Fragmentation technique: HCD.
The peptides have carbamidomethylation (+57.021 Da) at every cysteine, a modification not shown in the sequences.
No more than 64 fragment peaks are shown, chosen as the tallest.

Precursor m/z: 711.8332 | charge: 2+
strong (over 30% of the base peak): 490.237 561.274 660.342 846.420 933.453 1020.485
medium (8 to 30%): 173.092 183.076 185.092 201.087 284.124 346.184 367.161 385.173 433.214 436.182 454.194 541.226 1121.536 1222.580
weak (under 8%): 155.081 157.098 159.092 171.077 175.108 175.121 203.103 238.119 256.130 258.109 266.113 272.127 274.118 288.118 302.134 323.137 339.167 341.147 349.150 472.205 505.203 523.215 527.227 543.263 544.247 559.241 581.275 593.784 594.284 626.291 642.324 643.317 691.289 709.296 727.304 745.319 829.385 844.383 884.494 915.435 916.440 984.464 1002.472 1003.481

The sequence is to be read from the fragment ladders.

A neutral mass of 1421.652 Da follows from the precursor at m/z 711.8332 with charge 2+.

Beginning at water plus a proton (19.018), read the y ions from the C-terminus:
y1 175.121: +156.103 = R
y3 346.184: +171.063 = a gap (could be G + N, in either order)
y4 433.214: +87.030 = S
y5 490.237: +57.023 = G
y6 561.274: +71.037 = A
y7 660.342: +99.068 = V
y8 846.420: +186.078 = W
y9 933.453: +87.033 = S
y10 1020.485: +87.032 = S
y11 1121.536: +101.051 = T
y12 1222.580: +101.044 = T
Between the last y ion and the whole peptide (MH+): 200.08 = a gap (could be A + E, in either order)

b series, read from the N-terminus, starting from a proton (1.007):
b2 201.087: +200.080 = a gap (could be A + E, in either order)
b3 302.134: +101.047 = T

So far the sequence reads (200.080 Da)TTSSWVAGS(171.063 Da)R, with masses in place of the unread parts.

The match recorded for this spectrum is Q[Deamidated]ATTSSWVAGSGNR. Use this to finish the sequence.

200.080 Da is Q[Deamidated]A, whose residues add up to 200.080.
171.063 Da is GN, whose residues add up to 171.064.
Calculated mass 1421.654 Da; observed 1421.652 Da.

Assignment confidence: very strong, 99%
Ions assigned: W immonium = 159.092, a2 = 173.092, TT-CO internal = 175.108, y1 = 175.121, b2-H2O = 183.076, TT-H2O internal = 185.092, b2 = 201.087, TT internal = 203.103, SW internal = 274.118, b3-H2O = 284.124, b3 = 302.134, y3 = 346.184, b4-H2O = 385.173, y4 = 433.214, b5-H2O = 472.205, y5 = 490.237, y6-H2O = 543.263, y6-NH3 = 544.247, b6-H2O = 559.241, y6 = 561.274, y7-NH3 = 643.317, y7 = 660.342, b7-H2O = 745.319, b8-H2O = 844.383, y8 = 846.420, y9 = 933.453, y10-H2O = 1002.472, y10 = 1020.485, y11 = 1121.536, y12 = 1222.580